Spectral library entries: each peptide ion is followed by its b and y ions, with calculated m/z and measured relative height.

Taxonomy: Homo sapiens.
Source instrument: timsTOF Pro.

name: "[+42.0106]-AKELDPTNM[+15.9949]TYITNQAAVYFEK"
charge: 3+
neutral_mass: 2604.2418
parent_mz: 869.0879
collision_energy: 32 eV
peak_list:
  423.224: 52.9  # y3
  478.248: 100.0  # y8++
  529.745: 19.4  # b9++
  585.793: 48.8  # y10++
  586.287: 47.7  # y4
  642.335: 54.7  # y11++
  685.356: 75.3  # y5
  718.342: 35.3  # b12++
  723.867: 32.9  # y12++
  756.393: 54.1  # y6
  768.866: 74.1  # b13++
  774.391: 40.0  # y13++
  797.404: 74.1  # b7
  825.888: 37.6  # b14++
  827.430: 40.6  # y7
  955.454: 41.8  # y16++
  955.488: 28.8  # y8
  1010.488: 44.7  # b18++
  1061.494: 41.8  # y18++
  1069.531: 20.6  # y9
  1159.530: 61.8  # b10
  1170.579: 37.1  # y10
  1322.593: 25.9  # b11

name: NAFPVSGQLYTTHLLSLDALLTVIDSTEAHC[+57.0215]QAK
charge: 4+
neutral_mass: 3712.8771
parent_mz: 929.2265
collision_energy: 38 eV
peak_list:
  333.156: 82.7  # b3
  430.208: 64.5  # b4
  630.288: 74.4  # y11++
  714.335: 49.6  # y6
  843.378: 69.4  # y7
  878.949: 100.0  # y16++
  1077.536: 63.6  # b10
  1259.568: 36.4  # y11

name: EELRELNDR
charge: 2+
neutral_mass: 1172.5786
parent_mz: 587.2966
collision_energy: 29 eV
peak_list:
  259.092: 63.4  # b2
  372.177: 78.6  # b3
  404.189: 64.2  # y3
  517.273: 35.2  # y4
  528.278: 100.0  # b4
  646.315: 61.4  # y5
  657.320: 60.7  # b5
  770.404: 39.3  # b6
  884.447: 98.6  # b7
  915.501: 24.8  # y7
  999.474: 44.8  # b8

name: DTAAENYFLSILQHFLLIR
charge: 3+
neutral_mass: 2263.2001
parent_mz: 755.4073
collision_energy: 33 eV
peak_list:
  288.119: 82.9  # b3
  488.199: 31.0  # b5
  514.371: 72.8  # y4
  520.324: 100.0  # y8++
  750.458: 60.7  # y12++
  831.990: 5.7  # y13++
  889.012: 67.1  # y14++
  926.557: 6.3  # y7
  953.533: 39.2  # y15++
  989.051: 35.4  # y16++

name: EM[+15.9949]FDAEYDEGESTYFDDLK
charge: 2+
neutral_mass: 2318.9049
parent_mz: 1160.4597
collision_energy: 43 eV
peak_list:
  260.197: 74.5  # y2
  277.085: 82.1  # b2
  375.224: 67.0  # y3
  490.251: 100.0  # y4
  610.218: 70.8  # b5
  637.319: 56.6  # y5
  800.383: 46.2  # y6
  902.324: 38.7  # b7
  1117.505: 90.6  # y9
  1146.393: 42.5  # b9
  1174.526: 67.0  # y10

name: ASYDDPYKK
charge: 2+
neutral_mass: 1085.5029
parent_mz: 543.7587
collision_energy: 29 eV
peak_list:
  275.208: 50.0  # y2
  322.140: 29.6  # b3
  438.271: 56.6  # y3
  535.324: 100.0  # y4
  552.194: 84.2  # b5
  649.246: 64.5  # b6
  650.351: 30.3  # y5
  765.378: 42.1  # y6
  928.441: 54.0  # y7
  1015.473: 24.3  # y8

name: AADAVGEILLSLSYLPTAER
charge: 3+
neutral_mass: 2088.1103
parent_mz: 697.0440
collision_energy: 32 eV
peak_list:
  329.146: 93.8  # b4
  425.227: 79.2  # y7++
  468.743: 93.8  # y8++
  681.885: 100.0  # y12++
  880.993: 93.1  # y16++
  936.479: 83.1  # y8
  1136.595: 47.7  # y10

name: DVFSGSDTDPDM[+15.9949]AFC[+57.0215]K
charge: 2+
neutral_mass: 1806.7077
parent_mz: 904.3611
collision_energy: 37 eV
peak_list:
  215.103: 66.1  # b2
  307.143: 74.1  # y2
  362.171: 34.6  # b3
  449.203: 59.9  # b4
  454.212: 100.0  # y3
  506.225: 43.2  # b5
  525.249: 24.1  # y4
  593.257: 32.1  # b6
  672.284: 77.1  # y5
  708.284: 59.3  # b7
  787.311: 40.7  # y6
  809.331: 66.1  # b8
  884.364: 40.7  # y7
  924.358: 45.1  # b9
  999.391: 5.6  # y8
  1215.466: 25.3  # y10
  1283.473: 45.7  # b12
  1302.498: 15.4  # y11
  1359.519: 40.7  # y12
  1446.551: 5.6  # y13

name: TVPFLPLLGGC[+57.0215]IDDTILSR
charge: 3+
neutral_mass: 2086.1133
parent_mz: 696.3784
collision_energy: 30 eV
peak_list:
  375.235: 36.4  # y3
  488.319: 37.2  # y4
  546.771: 100.0  # y9++
  558.329: 61.1  # b5
  589.367: 62.8  # y5
  603.793: 66.9  # y11++
  704.394: 75.2  # y6
  765.403: 73.5  # y14++
  819.421: 47.1  # y7
  932.505: 24.8  # y8
  944.006: 67.8  # y17++
  1206.578: 67.8  # y11

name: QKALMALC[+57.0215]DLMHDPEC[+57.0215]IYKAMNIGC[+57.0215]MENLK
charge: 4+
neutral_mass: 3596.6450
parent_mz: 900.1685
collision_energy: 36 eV
peak_list:
  328.198: 89.0  # b3
  482.733: 100.0  # y8++
  516.254: 29.7  # b9++
  539.755: 68.9  # y9++
  634.323: 92.4  # y5
  638.317: 73.8  # b11++
  764.359: 94.5  # b13++
  1078.502: 21.4  # y9
  1093.491: 37.2  # y18++
  1095.496: 42.1  # b18++
  1159.544: 55.9  # b19++

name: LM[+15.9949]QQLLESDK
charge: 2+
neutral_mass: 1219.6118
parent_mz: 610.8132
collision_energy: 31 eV
peak_list:
  261.127: 74.0  # b2
  349.172: 36.2  # y3
  389.185: 30.6  # b3
  478.214: 100.0  # y4
  517.244: 25.7  # b4
  591.298: 32.8  # y5
  704.383: 44.9  # y6
  743.412: 57.7  # b6
  832.441: 44.5  # y7
  960.500: 32.8  # y8
  1107.535: 12.1  # y9

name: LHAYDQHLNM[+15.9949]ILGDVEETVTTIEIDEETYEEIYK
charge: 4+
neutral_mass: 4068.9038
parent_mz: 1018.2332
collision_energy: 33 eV
peak_list:
  310.176: 100.0  # y2
  423.260: 66.4  # y3
  552.303: 38.9  # y4
  600.278: 78.8  # b5
  733.366: 68.2  # b12++
  780.851: 75.2  # y12++
  837.393: 62.8  # y13++
  945.456: 47.8  # y7
  1074.499: 42.5  # y8
  1255.615: 61.1  # b22++
  1318.568: 11.5  # y10
  1673.779: 8.0  # y13

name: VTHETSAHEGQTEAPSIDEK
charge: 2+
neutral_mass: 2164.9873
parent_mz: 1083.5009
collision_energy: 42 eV
peak_list:
  568.273: 75.6  # b5
  688.351: 100.0  # y6
  863.401: 65.1  # b8
  1174.559: 57.0  # y11
  1440.660: 58.2  # y13

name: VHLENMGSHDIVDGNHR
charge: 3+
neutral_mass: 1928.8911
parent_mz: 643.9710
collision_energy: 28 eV
peak_list:
  350.219: 39.1  # b3
  405.714: 77.8  # y7++
  479.261: 45.9  # b4
  483.242: 91.8  # y4
  503.232: 60.9  # b9++
  531.757: 44.4  # y9++
  560.746: 58.0  # b10++
  598.269: 29.5  # y5
  603.784: 100.0  # y11++
  617.288: 30.4  # b11++
  666.822: 40.1  # b12++
  669.304: 44.0  # y12++
  697.338: 33.3  # y6
  724.335: 24.6  # b13++
  724.345: 30.0  # b6
  726.326: 71.0  # y13++
  752.846: 40.1  # b14++
  781.366: 15.9  # b7
  790.847: 32.9  # y14++
  810.422: 39.1  # y7
  847.389: 59.4  # y15++
  868.398: 23.7  # b8
  925.449: 9.2  # y8
  1062.508: 38.6  # y9
  1149.540: 38.2  # y10
  1206.561: 11.6  # y11